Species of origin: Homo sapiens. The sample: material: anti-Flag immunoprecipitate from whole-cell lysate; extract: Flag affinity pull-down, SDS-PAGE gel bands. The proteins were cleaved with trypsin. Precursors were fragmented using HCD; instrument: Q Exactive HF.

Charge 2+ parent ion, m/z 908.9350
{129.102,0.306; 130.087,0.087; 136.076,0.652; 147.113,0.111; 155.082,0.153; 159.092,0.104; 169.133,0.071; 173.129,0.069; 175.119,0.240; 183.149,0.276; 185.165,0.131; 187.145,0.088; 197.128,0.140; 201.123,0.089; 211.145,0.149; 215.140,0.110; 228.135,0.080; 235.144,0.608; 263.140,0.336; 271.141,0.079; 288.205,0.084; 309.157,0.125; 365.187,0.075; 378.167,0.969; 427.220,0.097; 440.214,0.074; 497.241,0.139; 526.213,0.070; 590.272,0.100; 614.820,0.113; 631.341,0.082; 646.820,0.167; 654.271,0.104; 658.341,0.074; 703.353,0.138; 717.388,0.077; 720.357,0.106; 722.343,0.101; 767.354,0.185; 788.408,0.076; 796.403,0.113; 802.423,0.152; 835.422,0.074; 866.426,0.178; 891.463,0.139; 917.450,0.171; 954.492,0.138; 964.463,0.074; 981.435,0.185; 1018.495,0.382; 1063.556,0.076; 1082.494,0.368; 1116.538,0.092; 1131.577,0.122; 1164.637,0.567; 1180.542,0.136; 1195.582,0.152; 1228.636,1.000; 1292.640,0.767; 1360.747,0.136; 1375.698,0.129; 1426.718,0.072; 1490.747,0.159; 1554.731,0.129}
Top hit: YVDFPITDVLQM[+15.9949]M[+15.9949]GR
Confidence: confident
Competing matches: nothing close
Modified residues: oxidation on M12 and oxidation on M13
Calculated monoisotopic mass: 1815.8535 Da
Precursor error: +1.0 ppm
Backbone bonds with an ion: 10 of 14
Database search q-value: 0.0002
Observed mass: 1815.855 Da
Order not shown by the fragments: Y1-V2, T7-D8, M12-G14
Identified fragments:
136.076: imm Y
175.119: y1
183.149: int(PI-CO)
187.145: int(IT-CO)
197.128: int(IT-H2O)
211.145: int(PI)
215.140: int(IT)
235.144: a2
263.140: b2
378.167: b3
427.220: int(PITD)
526.213: y4
590.272: y5-CH4SO
614.820: y11-CH4SO^2
646.820: y11^2
654.271: y5
703.353: y6-CH4SO
720.357: y12^2
767.354: y6
802.423: y7-CH4SO
866.426: y7
917.450: y8-CH4SO
1018.495: y9-CH4SO
1082.494: y9
1131.577: y10-CH4SO
1195.582: y10
1228.636: y11-CH4SO
1292.640: y11
1375.698: y12-CH4SO
1554.731: y13